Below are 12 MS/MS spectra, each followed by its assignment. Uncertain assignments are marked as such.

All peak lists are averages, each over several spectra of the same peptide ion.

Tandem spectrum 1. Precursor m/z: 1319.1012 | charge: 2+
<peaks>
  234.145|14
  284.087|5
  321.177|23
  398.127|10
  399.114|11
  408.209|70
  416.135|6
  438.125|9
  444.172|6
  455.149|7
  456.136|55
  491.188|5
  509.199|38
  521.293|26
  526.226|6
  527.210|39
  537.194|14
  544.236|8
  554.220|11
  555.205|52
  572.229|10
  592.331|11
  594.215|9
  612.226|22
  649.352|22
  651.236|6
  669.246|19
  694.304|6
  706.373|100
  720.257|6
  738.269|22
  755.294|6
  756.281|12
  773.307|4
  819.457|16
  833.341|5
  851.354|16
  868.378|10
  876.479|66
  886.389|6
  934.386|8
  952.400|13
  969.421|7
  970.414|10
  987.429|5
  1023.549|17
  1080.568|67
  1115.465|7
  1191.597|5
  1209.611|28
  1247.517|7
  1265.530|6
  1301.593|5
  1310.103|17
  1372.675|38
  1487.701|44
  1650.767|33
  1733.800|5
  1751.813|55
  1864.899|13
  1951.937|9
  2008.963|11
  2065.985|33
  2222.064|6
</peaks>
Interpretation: QN(deam)GDGVGGSITYDYEGFGIGGAISSSK (very high)
Marked peaks:
<peaks>
  234.145|14 y2
  284.087|5 b3-NH3
  321.177|23 y3
  398.127|10 b4-H2O
  399.114|11 b4-NH3
  408.209|70 y4
  416.135|6 unknown
  438.125|9 unknown
  444.172|6 unknown
  455.149|7 b5-H2O
  456.136|55 b5-NH3
  491.188|5 unknown
  509.199|38 unknown
  521.293|26 y5
  526.226|6 unknown
  527.210|39 unknown
  537.194|14 unknown
  544.236|8 a6
  554.220|11 b6-H2O
  555.205|52 b6-NH3
  572.229|10 b6
  592.331|11 y6
  594.215|9 unknown
  612.226|22 b7-NH3
  649.352|22 y7
  651.236|6 unknown
  669.246|19 b8-NH3
  694.304|6 unknown
  706.373|100 y8
  720.257|6 unknown
  738.269|22 unknown
  755.294|6 b9-H2O
  756.281|12 b9-NH3
  773.307|4 b9
  819.457|16 y9
  833.341|5 unknown
  851.354|16 unknown
  868.378|10 b10-H2O
  876.479|66 y10
  886.389|6 b10
  934.386|8 unknown
  952.400|13 unknown
  969.421|7 b11-H2O
  970.414|10 b11-NH3
  987.429|5 unknown
  1023.549|17 y11
  1080.568|67 y12
  1115.465|7 unknown
  1191.597|5 y13-H2O
  1209.611|28 y13
  1247.517|7 b13-H2O
  1265.530|6 b13
  1301.593|5 unknown
  1310.103|17 prec-H2O++
  1372.675|38 y14
  1487.701|44 y15
  1650.767|33 y16
  1733.800|5 y17-H2O
  1751.813|55 y17
  1864.899|13 y18
  1951.937|9 y19
  2008.963|11 y20
  2065.985|33 y21
  2222.064|6 y23
</peaks>

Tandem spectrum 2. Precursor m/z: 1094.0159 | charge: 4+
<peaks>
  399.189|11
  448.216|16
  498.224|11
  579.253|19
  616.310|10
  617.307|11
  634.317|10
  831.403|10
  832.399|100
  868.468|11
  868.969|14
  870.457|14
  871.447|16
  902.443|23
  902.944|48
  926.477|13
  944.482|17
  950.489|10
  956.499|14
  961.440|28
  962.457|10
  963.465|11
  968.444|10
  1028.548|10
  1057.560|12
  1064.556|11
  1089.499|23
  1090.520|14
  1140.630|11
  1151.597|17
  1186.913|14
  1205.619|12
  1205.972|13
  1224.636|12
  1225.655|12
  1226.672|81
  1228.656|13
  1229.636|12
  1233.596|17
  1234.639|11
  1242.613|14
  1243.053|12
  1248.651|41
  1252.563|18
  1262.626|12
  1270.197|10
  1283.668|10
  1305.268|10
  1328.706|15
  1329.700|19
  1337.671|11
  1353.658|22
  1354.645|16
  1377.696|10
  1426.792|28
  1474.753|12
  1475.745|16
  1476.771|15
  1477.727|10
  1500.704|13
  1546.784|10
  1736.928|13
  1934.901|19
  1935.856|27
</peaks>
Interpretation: QTSVFAPNVLILDQN(deam)M(ox)TPSAFFPSSYFTYQEPGVMSADR (high)
Marked peaks:
<peaks>
  399.189|11 b4-NH3
  448.216|16 y4
  498.224|11 unknown
  579.253|19 y5
  616.310|10 b6-H2O
  617.307|11 unknown
  634.317|10 b6
  831.403|10 unknown
  832.399|100 y8
  868.468|11 unknown
  868.969|14 unknown
  870.457|14 unknown
  871.447|16 unknown
  902.443|23 unknown
  902.944|48 unknown
  926.477|13 b9-H2O
  944.482|17 b9
  950.489|10 unknown
  956.499|14 unknown
  961.440|28 y9
  962.457|10 y9 M+1
  963.465|11 y9 M+2
  968.444|10 unknown
  1028.548|10 unknown
  1057.560|12 b10
  1064.556|11 unknown
  1089.499|23 y10
  1090.520|14 y10 M+1
  1140.630|11 unknown
  1151.597|17 unknown
  1186.913|14 unknown
  1205.619|12 unknown
  1205.972|13 unknown
  1224.636|12 unknown
  1225.655|12 unknown
  1226.672|81 unknown
  1228.656|13 unknown
  1229.636|12 unknown
  1233.596|17 unknown
  1234.639|11 unknown
  1242.613|14 unknown
  1243.053|12 unknown
  1248.651|41 unknown
  1252.563|18 y11
  1262.626|12 unknown
  1270.197|10 unknown
  1283.668|10 unknown
  1305.268|10 unknown
  1328.706|15 unknown
  1329.700|19 unknown
  1337.671|11 unknown
  1353.658|22 unknown
  1354.645|16 unknown
  1377.696|10 unknown
  1426.792|28 unknown
  1474.753|12 unknown
  1475.745|16 unknown
  1476.771|15 unknown
  1477.727|10 unknown
  1500.704|13 y13
  1546.784|10 unknown
  1736.928|13 unknown
  1934.901|19 unknown
  1935.856|27 unknown
</peaks>

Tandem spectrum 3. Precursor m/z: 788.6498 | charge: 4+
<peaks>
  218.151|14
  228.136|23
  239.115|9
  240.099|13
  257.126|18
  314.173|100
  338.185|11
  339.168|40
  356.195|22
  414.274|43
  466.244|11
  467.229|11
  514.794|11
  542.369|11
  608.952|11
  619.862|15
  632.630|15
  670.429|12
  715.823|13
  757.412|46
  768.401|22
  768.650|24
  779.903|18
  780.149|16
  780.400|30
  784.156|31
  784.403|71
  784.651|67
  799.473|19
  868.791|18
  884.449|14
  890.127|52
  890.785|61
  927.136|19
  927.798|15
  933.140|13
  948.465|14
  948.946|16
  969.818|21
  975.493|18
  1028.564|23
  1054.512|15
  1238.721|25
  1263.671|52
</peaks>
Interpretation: QVQQPVMDRYQQHGM(ox)APLTQEQKPVAK (moderate); alternatively QVQQPVM(ox)DRYQQHGMAPLTQEQKPVAK (very low)
Marked peaks, taking the likeliest candidate:
<peaks>
  218.151|14 y2
  228.136|23 b2
  239.115|9 unknown
  240.099|13 unknown
  257.126|18 int(QQ)
  314.173|100 unknown
  338.185|11 b3-H2O
  339.168|40 b3-NH3
  356.195|22 b3
  414.274|43 y4
  466.244|11 b4-H2O
  467.229|11 b4-NH3
  514.794|11 y9++
  542.369|11 y5
  608.952|11 unknown
  619.862|15 y11++
  632.630|15 unknown
  670.429|12 y6
  715.823|13 unknown
  757.412|46 y14++
  768.401|22 unknown
  768.650|24 unknown
  779.903|18 unknown
  780.149|16 unknown
  780.400|30 unknown
  784.156|31 prec-H2O++++
  784.403|71 prec-NH3++++
  784.651|67 prec-NH3++++ M+1
  799.473|19 y7
  868.791|18 unknown
  884.449|14 unknown
  890.127|52 y23+++
  890.785|61 unknown
  927.136|19 unknown
  927.798|15 unknown
  933.140|13 unknown
  948.465|14 unknown
  948.946|16 unknown
  969.818|21 unknown
  975.493|18 y25+++
  1028.564|23 unknown
  1054.512|15 unknown
  1238.721|25 y11
  1263.671|52 unknown
</peaks>

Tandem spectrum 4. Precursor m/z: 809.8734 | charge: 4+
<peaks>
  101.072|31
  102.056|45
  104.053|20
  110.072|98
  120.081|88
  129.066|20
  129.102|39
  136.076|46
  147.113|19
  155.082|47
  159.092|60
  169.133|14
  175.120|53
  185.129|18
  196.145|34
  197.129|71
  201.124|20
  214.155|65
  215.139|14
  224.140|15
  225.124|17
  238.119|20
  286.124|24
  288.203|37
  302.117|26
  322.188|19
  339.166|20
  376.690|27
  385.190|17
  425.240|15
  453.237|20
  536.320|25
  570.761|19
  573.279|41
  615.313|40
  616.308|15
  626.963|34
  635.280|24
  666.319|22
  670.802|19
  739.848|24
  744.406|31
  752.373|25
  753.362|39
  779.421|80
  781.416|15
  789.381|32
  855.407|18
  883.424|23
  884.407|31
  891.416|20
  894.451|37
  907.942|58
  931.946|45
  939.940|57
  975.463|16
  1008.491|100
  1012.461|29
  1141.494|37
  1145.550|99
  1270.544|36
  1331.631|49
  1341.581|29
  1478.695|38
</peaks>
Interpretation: QLDLYHMQEEAPGM(ox)VFWHNDGWTIFR (very high)
Marked peaks:
<peaks>
  101.072|31 a1
  102.056|45 Imm-E
  104.053|20 Imm-M
  110.072|98 Imm-H
  120.081|88 Imm-F
  129.066|20 unknown
  129.102|39 unknown
  136.076|46 Imm-Y
  147.113|19 unknown
  155.082|47 int(PG)
  159.092|60 Imm-W
  169.133|14 unknown
  175.120|53 y1
  185.129|18 unknown
  196.145|34 unknown
  197.129|71 int(TI-H2O)
  201.124|20 unknown
  214.155|65 a2
  215.139|14 int(TI)
  224.140|15 b2-H2O
  225.124|17 b2-NH3
  238.119|20 unknown
  286.124|24 unknown
  288.203|37 unknown
  302.117|26 int(PGM(ox))
  322.188|19 y2
  339.166|20 b3-H2O
  376.690|27 b6-H2O++
  385.190|17 unknown
  425.240|15 unknown
  453.237|20 b4-NH3
  536.320|25 y4
  570.761|19 b9-H2O++
  573.279|41 y9++
  615.313|40 b5-H2O
  616.308|15 b5-H2O M+1
  626.963|34 y15+++
  635.280|24 b10-H2O++
  666.319|22 y10++
  670.802|19 b11-H2O++
  739.848|24 y11++
  744.406|31 unknown
  752.373|25 b6-H2O
  753.362|39 b6-NH3
  779.421|80 y6
  781.416|15 unknown
  789.381|32 y12++
  855.407|18 unknown
  883.424|23 unknown
  884.407|31 b7-NH3
  891.416|20 y14++
  894.451|37 y7
  907.942|58 y15-CH4SO++
  931.946|45 unknown
  939.940|57 y15++
  975.463|16 y16++
  1008.491|100 y8
  1012.461|29 b8-NH3
  1141.494|37 b9-NH3
  1145.550|99 y9
  1270.544|36 b10-NH3
  1331.631|49 y10
  1341.581|29 b11-NH3
  1478.695|38 y11
</peaks>

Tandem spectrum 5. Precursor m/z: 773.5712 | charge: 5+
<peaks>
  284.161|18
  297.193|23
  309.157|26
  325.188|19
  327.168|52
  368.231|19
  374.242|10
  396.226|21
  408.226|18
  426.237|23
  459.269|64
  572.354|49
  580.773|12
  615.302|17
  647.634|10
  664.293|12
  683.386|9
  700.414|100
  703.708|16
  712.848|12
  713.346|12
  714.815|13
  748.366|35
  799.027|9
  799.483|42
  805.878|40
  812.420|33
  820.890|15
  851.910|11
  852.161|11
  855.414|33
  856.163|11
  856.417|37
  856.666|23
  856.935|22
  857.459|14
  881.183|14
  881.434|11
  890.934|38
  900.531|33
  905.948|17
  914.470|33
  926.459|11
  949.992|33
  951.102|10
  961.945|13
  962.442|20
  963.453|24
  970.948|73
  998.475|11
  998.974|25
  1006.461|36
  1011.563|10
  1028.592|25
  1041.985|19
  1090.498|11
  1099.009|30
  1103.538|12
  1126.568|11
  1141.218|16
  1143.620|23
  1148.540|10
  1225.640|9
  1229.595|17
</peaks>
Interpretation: PTTVN(deam)GGTVHFKGEVVN(deam)AAC(cam)AVDAGS(ph)VDQTVQLGQVR (very low); alternatively PTT(ph)VN(deam)GGTVHFKGEVVN(deam)AAC(cam)AVDAGSVDQTVQLGQVR (very low); alternatively PT(ph)TVN(deam)GGTVHFKGEVVN(deam)AAC(cam)AVDAGSVDQTVQLGQVR (very low)
Marked peaks, taking the likeliest candidate:
<peaks>
  284.161|18 unknown
  297.193|23 unknown
  309.157|26 unknown
  325.188|19 unknown
  327.168|52 unknown
  368.231|19 unknown
  374.242|10 unknown
  396.226|21 unknown
  408.226|18 unknown
  426.237|23 unknown
  459.269|64 y4
  572.354|49 y5
  580.773|12 unknown
  615.302|17 unknown
  647.634|10 unknown
  664.293|12 unknown
  683.386|9 y6-NH3
  700.414|100 y6
  703.708|16 unknown
  712.848|12 unknown
  713.346|12 unknown
  714.815|13 unknown
  748.366|35 unknown
  799.027|9 unknown
  799.483|42 y7
  805.878|40 unknown
  812.420|33 unknown
  820.890|15 unknown
  851.910|11 unknown
  852.161|11 unknown
  855.414|33 unknown
  856.163|11 unknown
  856.417|37 unknown
  856.666|23 unknown
  856.935|22 unknown
  857.459|14 unknown
  881.183|14 unknown
  881.434|11 unknown
  890.934|38 unknown
  900.531|33 y8
  905.948|17 unknown
  914.470|33 unknown
  926.459|11 unknown
  949.992|33 unknown
  951.102|10 unknown
  961.945|13 unknown
  962.442|20 unknown
  963.453|24 unknown
  970.948|73 unknown
  998.475|11 unknown
  998.974|25 unknown
  1006.461|36 unknown
  1011.563|10 y9-NH3
  1028.592|25 y9
  1041.985|19 unknown
  1090.498|11 unknown
  1099.009|30 unknown
  1103.538|12 unknown
  1126.568|11 unknown
  1141.218|16 unknown
  1143.620|23 y10
  1148.540|10 unknown
  1225.640|9 unknown
  1229.595|17 unknown
</peaks>

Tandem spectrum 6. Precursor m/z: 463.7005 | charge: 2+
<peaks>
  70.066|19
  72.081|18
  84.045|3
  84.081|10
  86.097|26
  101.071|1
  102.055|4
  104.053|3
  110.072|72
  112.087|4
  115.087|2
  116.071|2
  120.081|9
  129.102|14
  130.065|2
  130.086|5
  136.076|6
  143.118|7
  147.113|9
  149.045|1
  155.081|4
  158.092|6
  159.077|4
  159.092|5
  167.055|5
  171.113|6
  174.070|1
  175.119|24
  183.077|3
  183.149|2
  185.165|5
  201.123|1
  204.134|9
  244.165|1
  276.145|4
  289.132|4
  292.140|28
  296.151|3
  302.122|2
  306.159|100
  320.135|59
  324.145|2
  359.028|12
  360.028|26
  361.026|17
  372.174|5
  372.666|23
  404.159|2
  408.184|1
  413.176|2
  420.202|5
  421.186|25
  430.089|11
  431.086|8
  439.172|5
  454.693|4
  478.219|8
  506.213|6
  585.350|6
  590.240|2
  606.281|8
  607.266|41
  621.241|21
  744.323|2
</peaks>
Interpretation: Q(pyro)AHWN(deam)MR (very high)
Marked peaks:
<peaks>
  70.066|19 unknown
  72.081|18 unknown
  84.045|3 a1
  84.081|10 unknown
  86.097|26 unknown
  101.071|1 unknown
  102.055|4 unknown
  104.053|3 Imm-M
  110.072|72 Imm-H
  112.087|4 Imm-R-NH3
  115.087|2 unknown
  116.071|2 unknown
  120.081|9 unknown
  129.102|14 unknown
  130.065|2 unknown
  130.086|5 unknown
  136.076|6 unknown
  143.118|7 unknown
  147.113|9 unknown
  149.045|1 unknown
  155.081|4 a2
  158.092|6 y1-NH3
  159.077|4 unknown
  159.092|5 Imm-W
  167.055|5 unknown
  171.113|6 unknown
  174.070|1 unknown
  175.119|24 y1
  183.077|3 b2
  183.149|2 unknown
  185.165|5 unknown
  201.123|1 unknown
  204.134|9 unknown
  244.165|1 unknown
  276.145|4 unknown
  289.132|4 y2-NH3
  292.140|28 a3
  296.151|3 int(HW-CO)
  302.122|2 b3-H2O
  306.159|100 y2
  320.135|59 b3
  324.145|2 int(HW)
  359.028|12 unknown
  360.028|26 unknown
  361.026|17 unknown
  372.174|5 unknown
  372.666|23 y5++
  404.159|2 y3-NH3
  408.184|1 y6++
  413.176|2 unknown
  420.202|5 unknown
  421.186|25 y3
  430.089|11 unknown
  431.086|8 unknown
  439.172|5 int(HWN(deam))
  454.693|4 prec-H2O++
  478.219|8 a4
  506.213|6 b4
  585.350|6 unknown
  590.240|2 y4-NH3
  606.281|8 unknown
  607.266|41 y4
  621.241|21 b5
  744.323|2 y5
</peaks>

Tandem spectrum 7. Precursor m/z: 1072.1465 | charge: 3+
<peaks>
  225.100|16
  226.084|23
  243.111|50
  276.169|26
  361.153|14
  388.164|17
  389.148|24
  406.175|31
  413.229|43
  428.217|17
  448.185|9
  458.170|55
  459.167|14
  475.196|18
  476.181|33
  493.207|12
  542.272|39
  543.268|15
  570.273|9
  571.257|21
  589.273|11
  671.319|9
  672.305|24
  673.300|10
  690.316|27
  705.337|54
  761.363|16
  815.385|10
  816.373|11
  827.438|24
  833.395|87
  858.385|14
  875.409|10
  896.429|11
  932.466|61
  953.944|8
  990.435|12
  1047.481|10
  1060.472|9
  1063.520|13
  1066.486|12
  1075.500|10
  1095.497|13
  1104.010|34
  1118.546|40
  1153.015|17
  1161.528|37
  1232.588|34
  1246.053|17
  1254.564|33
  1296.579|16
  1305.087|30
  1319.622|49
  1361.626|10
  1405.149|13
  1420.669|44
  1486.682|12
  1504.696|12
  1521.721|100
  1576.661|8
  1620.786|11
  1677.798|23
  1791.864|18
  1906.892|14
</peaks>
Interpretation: QNYSLTWN(deam)GGWDNGVTTSNWVQYEHTR (very high)
Marked peaks:
<peaks>
  225.100|16 b2-H2O
  226.084|23 b2-NH3
  243.111|50 b2
  276.169|26 y2
  361.153|14 unknown
  388.164|17 b3-H2O
  389.148|24 b3-NH3
  406.175|31 b3
  413.229|43 y3
  428.217|17 unknown
  448.185|9 unknown
  458.170|55 unknown
  459.167|14 unknown
  475.196|18 b4-H2O
  476.181|33 b4-NH3
  493.207|12 b4
  542.272|39 y4
  543.268|15 y4 M+1
  570.273|9 unknown
  571.257|21 unknown
  589.273|11 unknown
  671.319|9 unknown
  672.305|24 unknown
  673.300|10 unknown
  690.316|27 b6-NH3
  705.337|54 y5
  761.363|16 y12++
  815.385|10 y6-H2O
  816.373|11 y6-NH3
  827.438|24 unknown
  833.395|87 y6
  858.385|14 unknown
  875.409|10 b7-H2O
  896.429|11 y15++
  932.466|61 y7
  953.944|8 y16++
  990.435|12 b8-H2O
  1047.481|10 unknown
  1060.472|9 unknown
  1063.520|13 unknown
  1066.486|12 prec-NH3+++
  1075.500|10 y18++
  1095.497|13 y19-NH3++
  1104.010|34 y19++
  1118.546|40 y8
  1153.015|17 y20-NH3++
  1161.528|37 y20++
  1232.588|34 y9
  1246.053|17 y21-NH3++
  1254.564|33 y21++
  1296.579|16 y22-NH3++
  1305.087|30 y22++
  1319.622|49 y10
  1361.626|10 y23++
  1405.149|13 y24++
  1420.669|44 y11
  1486.682|12 y25++
  1504.696|12 y12-NH3
  1521.721|100 y12
  1576.661|8 b14-H2O
  1620.786|11 y13
  1677.798|23 y14
  1791.864|18 y15
  1906.892|14 y16
</peaks>

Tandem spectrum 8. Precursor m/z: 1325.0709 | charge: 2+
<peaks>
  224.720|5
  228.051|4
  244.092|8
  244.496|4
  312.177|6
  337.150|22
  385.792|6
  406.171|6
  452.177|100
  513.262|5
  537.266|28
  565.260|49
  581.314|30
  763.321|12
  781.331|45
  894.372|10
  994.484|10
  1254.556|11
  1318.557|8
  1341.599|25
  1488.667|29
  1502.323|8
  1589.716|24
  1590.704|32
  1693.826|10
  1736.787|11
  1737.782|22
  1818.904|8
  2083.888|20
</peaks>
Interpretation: Q(pyro)PQDIDTMFTFSMEGNN(deam)QPTAHR (very low); alternatively Q(pyro)PQDIDTMFTFSMEGN(deam)NQPTAHR (very low); alternatively Q(pyro)PQ(deam)DIDTMFTFSMEGNNQPTAHR (very low)
Marked peaks, taking the likeliest candidate:
<peaks>
  224.720|5 unknown
  228.051|4 unknown
  244.092|8 int(QD)
  244.496|4 unknown
  312.177|6 y2
  337.150|22 b3
  385.792|6 unknown
  406.171|6 unknown
  452.177|100 b4
  513.262|5 unknown
  537.266|28 a5
  565.260|49 b5
  581.314|30 y5
  763.321|12 b7-H2O
  781.331|45 b7
  894.372|10 b8-H2O
  994.484|10 unknown
  1254.556|11 unknown
  1318.557|8 unknown
  1341.599|25 unknown
  1488.667|29 unknown
  1502.323|8 unknown
  1589.716|24 unknown
  1590.704|32 y14
  1693.826|10 unknown
  1736.787|11 unknown
  1737.782|22 unknown
  1818.904|8 unknown
  2083.888|20 unknown
</peaks>

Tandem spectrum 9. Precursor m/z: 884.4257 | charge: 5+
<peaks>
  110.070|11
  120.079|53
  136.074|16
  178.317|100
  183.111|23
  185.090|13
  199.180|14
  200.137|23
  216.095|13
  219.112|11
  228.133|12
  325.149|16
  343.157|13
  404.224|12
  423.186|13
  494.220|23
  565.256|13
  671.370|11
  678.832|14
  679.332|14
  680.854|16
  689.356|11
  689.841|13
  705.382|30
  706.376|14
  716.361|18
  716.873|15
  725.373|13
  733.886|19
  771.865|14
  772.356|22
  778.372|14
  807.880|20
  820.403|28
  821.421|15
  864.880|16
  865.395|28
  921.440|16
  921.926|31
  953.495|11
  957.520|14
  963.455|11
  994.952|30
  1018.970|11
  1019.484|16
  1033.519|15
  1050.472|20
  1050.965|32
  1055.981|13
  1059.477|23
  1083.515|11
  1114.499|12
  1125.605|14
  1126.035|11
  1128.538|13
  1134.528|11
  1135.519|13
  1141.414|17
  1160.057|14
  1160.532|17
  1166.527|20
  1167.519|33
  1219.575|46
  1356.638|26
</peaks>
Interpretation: QVDPAALTVHYVTALGTDSFSQQM(ox)LDAWHGENVDTSLTQR (high)
Marked peaks:
<peaks>
  110.070|11 Imm-H
  120.079|53 Imm-F
  136.074|16 Imm-Y
  178.317|100 unknown
  183.111|23 unknown
  185.090|13 unknown
  199.180|14 unknown
  200.137|23 a2
  216.095|13 int(SQ)
  219.112|11 unknown
  228.133|12 b2
  325.149|16 b3-H2O
  343.157|13 b3
  404.224|12 y3
  423.186|13 b4-NH3
  494.220|23 b5-NH3
  565.256|13 b6-NH3
  671.370|11 unknown
  678.832|14 y12++
  679.332|14 y12++ M+1
  680.854|16 unknown
  689.356|11 b13-H2O++
  689.841|13 b13-NH3++
  705.382|30 y6
  706.376|14 y6 M+1
  716.361|18 unknown
  716.873|15 unknown
  725.373|13 b14-NH3++
  733.886|19 b14++
  771.865|14 y13++
  772.356|22 y13++ M+1
  778.372|14 unknown
  807.880|20 unknown
  820.403|28 y7
  821.421|15 unknown
  864.880|16 y15++
  865.395|28 y15++ M+1
  921.440|16 y16++
  921.926|31 y16++ M+1
  953.495|11 unknown
  957.520|14 unknown
  963.455|11 unknown
  994.952|30 y17++
  1018.970|11 unknown
  1019.484|16 unknown
  1033.519|15 y9
  1050.472|20 y18-NH3++
  1050.965|32 y18-NH3++ M+1
  1055.981|13 unknown
  1059.477|23 unknown
  1083.515|11 unknown
  1114.499|12 y19-NH3++
  1125.605|14 unknown
  1126.035|11 unknown
  1128.538|13 unknown
  1134.528|11 y20-CH4SO++
  1135.519|13 unknown
  1141.414|17 unknown
  1160.057|14 unknown
  1160.532|17 unknown
  1166.527|20 y20++
  1167.519|33 unknown
  1219.575|46 y11
  1356.638|26 y12
</peaks>

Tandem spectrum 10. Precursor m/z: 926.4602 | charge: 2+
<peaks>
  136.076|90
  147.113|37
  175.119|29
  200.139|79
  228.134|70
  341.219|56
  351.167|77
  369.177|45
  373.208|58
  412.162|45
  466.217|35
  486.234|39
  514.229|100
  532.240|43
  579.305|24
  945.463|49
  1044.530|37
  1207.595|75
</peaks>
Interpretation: Q(pyro)GISYIYVTQHIGMMK (very high)
Marked peaks:
<peaks>
  136.076|90 Imm-Y
  147.113|37 y1
  175.119|29 unknown
  200.139|79 unknown
  228.134|70 unknown
  341.219|56 unknown
  351.167|77 b4-H2O
  369.177|45 b4
  373.208|58 unknown
  412.162|45 unknown
  466.217|35 y4
  486.234|39 unknown
  514.229|100 b5-H2O
  532.240|43 b5
  579.305|24 y5
  945.463|49 y8
  1044.530|37 y9
  1207.595|75 y10
</peaks>

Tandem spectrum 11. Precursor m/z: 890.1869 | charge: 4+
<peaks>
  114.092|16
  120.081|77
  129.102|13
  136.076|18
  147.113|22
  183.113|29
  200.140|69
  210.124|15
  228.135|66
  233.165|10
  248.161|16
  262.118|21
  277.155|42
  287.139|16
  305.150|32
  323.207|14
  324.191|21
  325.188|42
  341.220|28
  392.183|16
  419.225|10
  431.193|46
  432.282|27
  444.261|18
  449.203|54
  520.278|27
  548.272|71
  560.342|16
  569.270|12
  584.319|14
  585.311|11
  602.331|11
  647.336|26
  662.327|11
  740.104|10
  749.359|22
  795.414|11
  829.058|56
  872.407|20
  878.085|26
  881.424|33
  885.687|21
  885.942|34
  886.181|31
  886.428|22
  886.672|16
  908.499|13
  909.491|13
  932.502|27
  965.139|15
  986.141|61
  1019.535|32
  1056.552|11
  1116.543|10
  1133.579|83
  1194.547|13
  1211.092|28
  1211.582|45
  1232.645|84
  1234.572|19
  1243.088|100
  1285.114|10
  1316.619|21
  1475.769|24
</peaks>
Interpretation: QVIFNPNLFPYENM(ox)EGKIDRPEEYADIATK (high)
Marked peaks:
<peaks>
  114.092|16 unknown
  120.081|77 Imm-F
  129.102|13 y1-H2O
  136.076|18 Imm-Y
  147.113|22 y1
  183.113|29 unknown
  200.140|69 a2
  210.124|15 b2-H2O
  228.135|66 b2
  233.165|10 unknown
  248.161|16 y2
  262.118|21 int(FN)
  277.155|42 unknown
  287.139|16 unknown
  305.150|32 unknown
  323.207|14 b3-H2O
  324.191|21 b3-NH3
  325.188|42 int(PNL)
  341.220|28 b3
  392.183|16 unknown
  419.225|10 unknown
  431.193|46 unknown
  432.282|27 y4
  444.261|18 unknown
  449.203|54 unknown
  520.278|27 unknown
  548.272|71 unknown
  560.342|16 unknown
  569.270|12 unknown
  584.319|14 b5-H2O
  585.311|11 b5-NH3
  602.331|11 b5
  647.336|26 unknown
  662.327|11 unknown
  740.104|10 unknown
  749.359|22 unknown
  795.414|11 b7-H2O
  829.058|56 y21+++
  872.407|20 unknown
  878.085|26 y22+++
  881.424|33 unknown
  885.687|21 prec-H2O++++
  885.942|34 prec-NH3++++
  886.181|31 prec-NH3++++ M+1
  886.428|22 prec-NH3++++ M+2
  886.672|16 prec-NH3++++ M+3
  908.499|13 b8-H2O
  909.491|13 b8-NH3
  932.502|27 unknown
  965.139|15 unknown
  986.141|61 y25+++
  1019.535|32 unknown
  1056.552|11 b9-NH3
  1116.543|10 unknown
  1133.579|83 unknown
  1194.547|13 y20++
  1211.092|28 y21-CH4SO++
  1211.582|45 y21-CH4SO++ M+1
  1232.645|84 unknown
  1234.572|19 y21-NH3++
  1243.088|100 y21++
  1285.114|10 unknown
  1316.619|21 y22++
  1475.769|24 unknown
</peaks>

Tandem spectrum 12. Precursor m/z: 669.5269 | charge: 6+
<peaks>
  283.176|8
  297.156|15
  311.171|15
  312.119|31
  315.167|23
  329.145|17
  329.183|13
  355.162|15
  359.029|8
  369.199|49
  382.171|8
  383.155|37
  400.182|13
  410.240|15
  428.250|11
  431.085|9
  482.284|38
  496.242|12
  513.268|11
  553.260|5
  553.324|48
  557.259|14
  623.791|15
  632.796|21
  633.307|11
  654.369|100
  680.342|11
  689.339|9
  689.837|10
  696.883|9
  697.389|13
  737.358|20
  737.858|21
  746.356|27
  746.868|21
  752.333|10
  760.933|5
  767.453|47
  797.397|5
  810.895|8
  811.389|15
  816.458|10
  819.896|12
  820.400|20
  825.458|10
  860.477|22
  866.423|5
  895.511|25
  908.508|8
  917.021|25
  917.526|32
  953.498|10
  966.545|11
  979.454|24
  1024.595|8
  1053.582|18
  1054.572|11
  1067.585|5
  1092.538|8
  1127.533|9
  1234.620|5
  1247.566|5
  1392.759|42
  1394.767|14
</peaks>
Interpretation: QEAALGAGAAHSEALNFIVN(deam)TILAQKPELSAQLTAIGHR (moderate); alternatively QEAALGAGAAHSEALN(deam)FIVNTILAQKPELSAQLTAIGHR (very low)
Marked peaks, taking the likeliest candidate:
<peaks>
  283.176|8 unknown
  297.156|15 unknown
  311.171|15 unknown
  312.119|31 b3-NH3
  315.167|23 unknown
  329.145|17 b3
  329.183|13 unknown
  355.162|15 unknown
  359.029|8 unknown
  369.199|49 y3
  382.171|8 b4-H2O
  383.155|37 b4-NH3
  400.182|13 b4
  410.240|15 unknown
  428.250|11 unknown
  431.085|9 unknown
  482.284|38 y4
  496.242|12 b5-NH3
  513.268|11 b5
  553.260|5 b6-NH3
  553.324|48 y5
  557.259|14 unknown
  623.791|15 b14-H2O++
  632.796|21 b14++
  633.307|11 b14++ M+1
  654.369|100 y6
  680.342|11 b8-H2O
  689.339|9 b15++
  689.837|10 b15++ M+1
  696.883|9 y13++
  697.389|13 y13++ M+1
  737.358|20 b16-H2O++
  737.858|21 b16-NH3++
  746.356|27 b16++
  746.868|21 b16++ M+1
  752.333|10 unknown
  760.933|5 y14++
  767.453|47 y7
  797.397|5 unknown
  810.895|8 b17-H2O++
  811.389|15 b17-NH3++
  816.458|10 unknown
  819.896|12 b17++
  820.400|20 b17++ M+1
  825.458|10 unknown
  860.477|22 y16++
  866.423|5 unknown
  895.511|25 y8
  908.508|8 y17-NH3++
  917.021|25 y17++
  917.526|32 y17++ M+1
  953.498|10 unknown
  966.545|11 y9
  979.454|24 unknown
  1024.595|8 unknown
  1053.582|18 y10
  1054.572|11 y10 M+1
  1067.585|5 unknown
  1092.538|8 unknown
  1127.533|9 unknown
  1234.620|5 unknown
  1247.566|5 b14-NH3
  1392.759|42 y13
  1394.767|14 unknown
</peaks>

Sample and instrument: Derived from Escherichia coli. Ion dissociation was performed by HCD.